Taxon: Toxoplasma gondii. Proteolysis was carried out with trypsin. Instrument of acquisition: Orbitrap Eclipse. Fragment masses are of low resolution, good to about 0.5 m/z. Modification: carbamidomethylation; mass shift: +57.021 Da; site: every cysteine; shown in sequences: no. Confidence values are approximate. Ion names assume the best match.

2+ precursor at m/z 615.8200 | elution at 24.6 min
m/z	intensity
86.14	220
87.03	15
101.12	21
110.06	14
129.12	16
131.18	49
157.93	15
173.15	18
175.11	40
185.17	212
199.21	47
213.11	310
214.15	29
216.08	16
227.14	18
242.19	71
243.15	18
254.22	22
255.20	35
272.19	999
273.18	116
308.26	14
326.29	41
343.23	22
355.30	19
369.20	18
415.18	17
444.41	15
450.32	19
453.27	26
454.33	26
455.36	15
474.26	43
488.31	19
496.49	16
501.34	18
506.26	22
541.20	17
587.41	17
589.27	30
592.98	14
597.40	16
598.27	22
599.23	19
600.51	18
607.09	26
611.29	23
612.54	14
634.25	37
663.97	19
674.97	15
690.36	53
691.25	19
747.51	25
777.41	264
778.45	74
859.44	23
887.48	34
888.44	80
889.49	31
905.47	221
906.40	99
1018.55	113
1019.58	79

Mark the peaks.
175.11 y1, 272.19 y2, 474.26 y4, 589.27 y5, 690.36 y6, 777.41 y7, 905.47 y8, 453.27 y8(2+), 1018.55 y9, 213.11 b2, 326.29 b3, 454.33 b4, 254.22 y2-H2O, 255.20 y2-NH3, 887.48 y8-H2O, 888.44 y8-NH3, 185.17 a2, 607.09 precursor-H2O(2+), 86.14 imm. L/I, 691.25 y6 isotope, 778.45 y7 isotope, 889.49 y8-NH3 isotope, 906.40 y8 isotope, 1019.58 y9 isotope

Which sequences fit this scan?
1. VLIQSTDSDPR 0.99

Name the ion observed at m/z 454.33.
The ion observed at m/z 454.33 is b4. It represents the first 4 residues (VLIQ), charge 1+.

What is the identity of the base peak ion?
Identity of m/z 272.19: y2 - the last 2 residues (PR), charge 1+.

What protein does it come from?
Myosin head (Motor domain) domain-containing protein (TGME49_291020, S8F3J9), residues 443 to 453.